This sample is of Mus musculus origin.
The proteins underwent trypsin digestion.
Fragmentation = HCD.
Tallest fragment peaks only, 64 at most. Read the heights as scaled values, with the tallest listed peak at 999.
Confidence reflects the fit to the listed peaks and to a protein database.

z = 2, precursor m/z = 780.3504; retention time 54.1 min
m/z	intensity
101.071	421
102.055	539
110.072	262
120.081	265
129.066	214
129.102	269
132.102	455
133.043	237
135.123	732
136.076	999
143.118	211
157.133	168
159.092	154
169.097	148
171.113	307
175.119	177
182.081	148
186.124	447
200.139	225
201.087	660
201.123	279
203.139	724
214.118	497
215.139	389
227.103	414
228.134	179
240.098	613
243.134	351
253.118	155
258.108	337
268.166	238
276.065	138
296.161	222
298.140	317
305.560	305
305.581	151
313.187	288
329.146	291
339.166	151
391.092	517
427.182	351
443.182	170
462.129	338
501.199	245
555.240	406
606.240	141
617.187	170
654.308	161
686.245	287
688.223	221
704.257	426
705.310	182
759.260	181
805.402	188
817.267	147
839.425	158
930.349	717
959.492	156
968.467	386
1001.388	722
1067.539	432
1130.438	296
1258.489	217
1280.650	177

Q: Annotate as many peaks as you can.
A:
| m/z | ion |
|---|---|
| 101.07 | immonium Q |
| 102.06 | a_1 |
| 132.10 | y_1 |
| 133.04 | immonium C(cam) |
| 203.14 | y_2 |
| 215.14 | a_2 |
| 243.13 | b_2 |
| 296.16 | b_3-H2O |
| 298.14 | int(PEA) |
| 329.15 | int(AEQ) |
| 391.09 | int(C(cam)DD) |
| 427.18 | int(PEAE) |
| 462.13 | int(AC(cam)DD) |
| 555.24 | int(PEAEQ) |
| 654.31 | int(PEAEQV) |
| 686.25 | b_6-H2O |
| 704.26 | b_6 |
| 930.35 | b_8 |
| 1001.39 | b_9 |
| 1130.44 | b_10 |
| 1258.49 | b_11 |

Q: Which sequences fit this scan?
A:
#1 ELAC(cam)DDPEAEQVAL (confidence 0.99)